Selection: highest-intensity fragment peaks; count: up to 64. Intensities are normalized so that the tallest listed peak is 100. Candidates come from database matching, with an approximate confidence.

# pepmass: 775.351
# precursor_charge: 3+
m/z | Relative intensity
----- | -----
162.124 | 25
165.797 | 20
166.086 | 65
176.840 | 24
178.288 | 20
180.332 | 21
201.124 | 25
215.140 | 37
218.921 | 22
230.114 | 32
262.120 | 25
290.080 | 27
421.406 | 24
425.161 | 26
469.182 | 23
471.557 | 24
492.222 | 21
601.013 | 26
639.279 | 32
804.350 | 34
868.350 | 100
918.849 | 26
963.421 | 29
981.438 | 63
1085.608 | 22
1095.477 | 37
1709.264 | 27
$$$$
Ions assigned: {"166.086": "y1 +F", "639.279": "b5", "868.350": "b8 +GDG", "981.438": "b9 +I", "1095.477": "b10 +N", "804.350": "b8-CH4SO", "963.421": "b9-H2O", "230.114": "int. TQ", "262.120": "int. NF"}
Possible identities:
* KSM(ox)EFGDGINFSDEDTQKLF (0.90)
PTMs: oxidation on M3
Formula: C101H150N24O37S
Matched intensity: 49%
From protein: Mitochondrial Ribosomal Protein, Small (mrps-30, O61818)
Taxon: Caenorhabditis elegans
Neutral mass: 2323.031 Da
Order not fixed by the main ion series: K1-F5, G6-G8, F11-L19

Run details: The analysed material came from Caenorhabditis elegans. Experimental condition: strain: syp-4::ha(ie29); gfp::cosa-1(meIs8); genotype: HA-tagged SYP-4, GFP-tagged COSA-1; material: meiotic nuclei from germline; time: young adult (48 hours after L1); medium: peptone-enriched nematode growth medium with E. coli OP50; treatment: bait: anti-HA antibody (SYP-4::HA); extract: anti-HA immunoprecipitation, in-gel digestion. The digest was prepared with chymotrypsin.